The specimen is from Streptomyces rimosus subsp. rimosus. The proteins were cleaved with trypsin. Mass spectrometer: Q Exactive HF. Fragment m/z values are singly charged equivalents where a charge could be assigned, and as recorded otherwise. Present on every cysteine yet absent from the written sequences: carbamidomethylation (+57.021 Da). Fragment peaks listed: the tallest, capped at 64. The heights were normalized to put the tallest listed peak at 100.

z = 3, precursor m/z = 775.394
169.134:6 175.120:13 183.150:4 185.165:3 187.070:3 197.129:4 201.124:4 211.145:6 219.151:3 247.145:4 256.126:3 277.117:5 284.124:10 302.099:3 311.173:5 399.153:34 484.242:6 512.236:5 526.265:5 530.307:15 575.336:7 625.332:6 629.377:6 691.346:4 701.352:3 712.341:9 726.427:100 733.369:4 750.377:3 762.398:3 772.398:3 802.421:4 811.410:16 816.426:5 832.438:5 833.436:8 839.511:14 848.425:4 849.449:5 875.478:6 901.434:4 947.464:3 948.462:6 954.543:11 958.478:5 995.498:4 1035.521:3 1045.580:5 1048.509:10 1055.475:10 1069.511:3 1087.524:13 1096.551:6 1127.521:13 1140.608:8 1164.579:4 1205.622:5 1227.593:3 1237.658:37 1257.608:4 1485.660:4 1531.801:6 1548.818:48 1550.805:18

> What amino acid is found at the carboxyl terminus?
R, arginine.

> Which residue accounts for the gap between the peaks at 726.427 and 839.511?
Taking the difference yields 113.084, in agreement with leucine or isoleucine (L/I), residue mass 113.084.

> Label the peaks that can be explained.
| m/z | ion |
|---|---|
| 175.120 | y1 +R |
| 530.307 | y5 |
| 629.377 | y6 +V |
| 726.427 | y7 +P |
| 839.511 | y8 +L |
| 954.543 | y9 +D |
| 1140.608 | y11 +GE |
| 1237.658 | y12 +P |
| 712.341 | b7 |
| 811.410 | b8 +V |
| 958.478 | b9 +F |
| 1087.524 | b10 +E |
| 1485.660 | b14 |
| 1069.511 | b10-H2O |
| 169.134 | int. PV-CO |
| 183.150 | int. LP-CO |
| 187.070 | int. GE |
| 197.129 | int. PV |
| 211.145 | int. LP |
| 219.151 | int. VF-CO |
| 247.145 | int. VF |
| 277.117 | int. FE |
| 284.124 | int. EPG |
| 302.099 | int. GED |
| 311.173 | int. PAAA |
| 399.153 | int. PGED |
| 512.236 | int. PGEDL |
| 526.265 | int. PAAASQ |

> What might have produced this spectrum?
* WPAAASQVFEPGEDLPVGQAVR	99%

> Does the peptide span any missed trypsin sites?
Zero.

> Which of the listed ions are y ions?
y1, y5, y6, y7, y8, y9, y11 and y12.